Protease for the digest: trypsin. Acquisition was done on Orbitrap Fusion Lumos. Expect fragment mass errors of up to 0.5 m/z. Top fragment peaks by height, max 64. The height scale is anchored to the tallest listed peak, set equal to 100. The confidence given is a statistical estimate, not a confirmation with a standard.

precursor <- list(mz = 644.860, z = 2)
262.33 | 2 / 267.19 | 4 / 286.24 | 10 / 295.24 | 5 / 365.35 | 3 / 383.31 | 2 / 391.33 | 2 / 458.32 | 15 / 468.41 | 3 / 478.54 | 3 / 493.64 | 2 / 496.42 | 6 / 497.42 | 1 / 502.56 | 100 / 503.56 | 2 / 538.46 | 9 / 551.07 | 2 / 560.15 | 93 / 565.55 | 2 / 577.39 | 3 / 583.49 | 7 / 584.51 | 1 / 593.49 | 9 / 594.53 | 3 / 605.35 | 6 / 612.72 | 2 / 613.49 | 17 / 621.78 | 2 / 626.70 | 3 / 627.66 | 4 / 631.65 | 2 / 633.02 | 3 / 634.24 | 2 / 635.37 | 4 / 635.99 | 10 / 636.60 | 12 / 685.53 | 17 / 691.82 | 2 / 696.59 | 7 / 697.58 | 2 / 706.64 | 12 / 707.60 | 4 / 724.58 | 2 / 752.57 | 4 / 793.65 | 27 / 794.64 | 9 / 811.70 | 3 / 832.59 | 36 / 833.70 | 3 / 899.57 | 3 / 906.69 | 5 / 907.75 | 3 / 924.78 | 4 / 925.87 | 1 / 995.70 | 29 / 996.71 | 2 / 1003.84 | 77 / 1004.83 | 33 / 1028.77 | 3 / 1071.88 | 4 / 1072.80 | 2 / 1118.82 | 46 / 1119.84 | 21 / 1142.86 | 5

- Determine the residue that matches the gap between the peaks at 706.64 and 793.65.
  Observed difference: 87.01. Matching residue: serine (S). Residue mass: 87.03.

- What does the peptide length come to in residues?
  Number of residues: 12.

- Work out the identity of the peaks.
  y9^2	502.56
y10^2	560.15
y9	1003.84
y10	1118.82
y9+i	1004.83
y7	793.65
y10+i	1119.84
y6	706.64
b3	286.24
p-H2O^2	635.99
y5	593.49
y7+i	794.64
b7	696.59
b6	583.49
b5	496.42
b11	1142.86
b10	1071.88
b9	924.78
y6+i	707.60
a5	468.41
y5+i	594.53
b8	811.70
b10+i	1072.80
b7+i	697.58
b9+i	925.87
b6+i	584.51
b5+i	497.42

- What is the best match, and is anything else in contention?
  {"GIDPISLDLFAK": "secure, 99%"}

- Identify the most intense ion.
  At m/z 502.56: y9^2, corresponding to the last 9 residues (PISLDLFAK), charge 2+.